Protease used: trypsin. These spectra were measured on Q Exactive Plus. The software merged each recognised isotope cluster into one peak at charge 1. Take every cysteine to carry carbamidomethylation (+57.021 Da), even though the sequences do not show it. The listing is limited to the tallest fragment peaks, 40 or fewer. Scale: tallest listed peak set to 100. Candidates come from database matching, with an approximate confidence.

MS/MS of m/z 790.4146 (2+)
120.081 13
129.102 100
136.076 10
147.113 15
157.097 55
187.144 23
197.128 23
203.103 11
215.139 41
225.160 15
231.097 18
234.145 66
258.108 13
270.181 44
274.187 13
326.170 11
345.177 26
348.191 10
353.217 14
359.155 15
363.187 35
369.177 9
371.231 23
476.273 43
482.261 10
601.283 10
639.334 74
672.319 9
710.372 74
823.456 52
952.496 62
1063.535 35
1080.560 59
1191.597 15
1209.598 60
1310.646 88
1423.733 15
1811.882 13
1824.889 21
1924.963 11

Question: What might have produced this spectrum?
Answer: GVLTEQELAYLESK (confident)

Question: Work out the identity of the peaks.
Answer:
  129.102 a2
  136.076 imm(Y)
  147.113 y1
  157.097 b2
  187.144 internal LT-CO
  197.128 internal LT-H2O
  203.103 internal TE-CO
  215.139 internal LT
  231.097 internal TE
  234.145 y2
  258.108 internal EQ
  270.181 b3
  345.177 y3-H2O
  348.191 internal LAY
  353.217 b4-H2O
  359.155 internal TEQ
  363.187 y3
  371.231 b4
  476.273 y4
  482.261 b5-H2O
  639.334 y5
  710.372 y6
  823.456 y7
  952.496 y8
  1063.535 y9-NH3
  1080.560 y9
  1191.597 y10-H2O
  1209.598 y10
  1310.646 y11
  1423.733 y12

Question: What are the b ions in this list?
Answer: b2, b3 and b4.

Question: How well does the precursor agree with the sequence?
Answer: Error in ppm: +0.3 (calculated m/z 790.4143).

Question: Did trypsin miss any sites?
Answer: None present.